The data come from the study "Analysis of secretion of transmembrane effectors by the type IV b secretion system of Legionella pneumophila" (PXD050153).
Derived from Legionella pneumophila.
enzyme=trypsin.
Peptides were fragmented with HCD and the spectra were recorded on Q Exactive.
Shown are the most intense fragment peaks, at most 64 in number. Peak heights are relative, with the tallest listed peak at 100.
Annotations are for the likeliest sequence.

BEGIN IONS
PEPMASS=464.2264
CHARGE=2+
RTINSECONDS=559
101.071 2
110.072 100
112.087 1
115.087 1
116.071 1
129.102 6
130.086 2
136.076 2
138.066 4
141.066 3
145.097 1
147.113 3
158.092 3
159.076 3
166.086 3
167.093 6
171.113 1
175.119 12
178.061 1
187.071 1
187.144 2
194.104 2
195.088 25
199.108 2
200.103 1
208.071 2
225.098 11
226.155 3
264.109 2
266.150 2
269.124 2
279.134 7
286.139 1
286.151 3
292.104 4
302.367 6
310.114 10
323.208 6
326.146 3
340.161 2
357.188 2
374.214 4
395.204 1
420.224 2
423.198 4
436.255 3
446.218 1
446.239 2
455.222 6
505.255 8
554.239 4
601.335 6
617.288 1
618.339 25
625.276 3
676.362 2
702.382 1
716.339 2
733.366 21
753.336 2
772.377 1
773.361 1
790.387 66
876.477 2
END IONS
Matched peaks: 175.119 y_1 +R; 374.214 y_3 +AQ; 505.255 y_4 +M; 618.339 y_5 +L; 733.366 y_6 +D; 790.387 y_7 +G; 195.088 b_2 +HG; 310.114 b_3 +D; 423.198 b_4 +L; 554.239 b_5 +M; 625.276 b_6 +A; 753.336 b_7 +Q; 158.092 y_1-NH3; 286.151 y_2-NH3; 357.188 y_3-NH3; 716.339 y_6-NH3; 772.377 y_7-H2O; 773.361 y_7-NH3; 292.104 b_3-H2O; 167.093 a_2; 395.204 a_4; 455.222 prec-H2O²⁺; 200.103 int AQ; 286.139 int GDL; 101.071 imm. Q; 110.072 imm. H; 112.087 imm. R-NH3
Putative IDs:
1) HGDLMAQR, probability 99%
Modifications: none
Chemical formula: C37H62N14O12S
Mass error: -1.1 ppm
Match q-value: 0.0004
Stretches of unproven order: none